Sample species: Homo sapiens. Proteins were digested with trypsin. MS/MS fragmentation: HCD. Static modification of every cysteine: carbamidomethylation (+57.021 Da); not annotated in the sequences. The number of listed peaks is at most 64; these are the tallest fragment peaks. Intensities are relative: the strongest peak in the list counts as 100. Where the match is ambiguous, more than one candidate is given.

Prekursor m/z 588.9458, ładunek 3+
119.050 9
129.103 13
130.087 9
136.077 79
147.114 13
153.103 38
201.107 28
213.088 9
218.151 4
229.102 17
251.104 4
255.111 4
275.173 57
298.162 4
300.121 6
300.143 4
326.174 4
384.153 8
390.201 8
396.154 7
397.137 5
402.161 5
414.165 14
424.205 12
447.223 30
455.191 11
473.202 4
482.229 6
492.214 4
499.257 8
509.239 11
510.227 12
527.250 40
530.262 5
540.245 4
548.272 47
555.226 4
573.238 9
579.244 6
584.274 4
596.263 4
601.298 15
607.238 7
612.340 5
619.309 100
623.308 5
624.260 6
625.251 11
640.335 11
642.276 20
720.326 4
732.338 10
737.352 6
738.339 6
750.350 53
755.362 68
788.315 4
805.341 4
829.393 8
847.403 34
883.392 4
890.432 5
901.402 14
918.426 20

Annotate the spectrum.
147.114  y1 +K
218.151  y2 +A
275.173  y3 +G
390.201  y4 +D
447.223  y5 +G
548.272  y6 +T
619.309  y7 +A
750.350  y8 +M
847.403  y9 +P
424.205  y9^2
720.326  y14^2
326.174  b3 +LPD
527.250  b5 +SN
640.335  b6 +I
755.362  b7 +D
918.426  b8 +Y
129.103  y1-18
130.087  y1-17
530.262  y6-18
601.298  y7-18
732.338  y8-18
829.393  y9-18
509.239  b5-18
510.227  b5-17
623.308  b6-17
737.352  b7-18
738.339  b7-17
901.402  b8-17
499.257  a5
612.340  a6
890.432  a8
201.107  int(PM-28)
213.088  int(PD)
229.102  int(PM)
300.121  int(PDS)
414.165  int(PDSN)
573.238  int(PMATGD)
642.276  int(PDSNID)
136.077  imm Y

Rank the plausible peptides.
LPDSNIDYPMATGDGAK
Reliability: confident

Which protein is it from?
Leucine-rich repeat transmembrane protein FLRT1 (FLRT1, Q9NZU1), residues 421 to 437.

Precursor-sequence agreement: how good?
Calculated m/z: 588.9418; error: +6.8 ppm.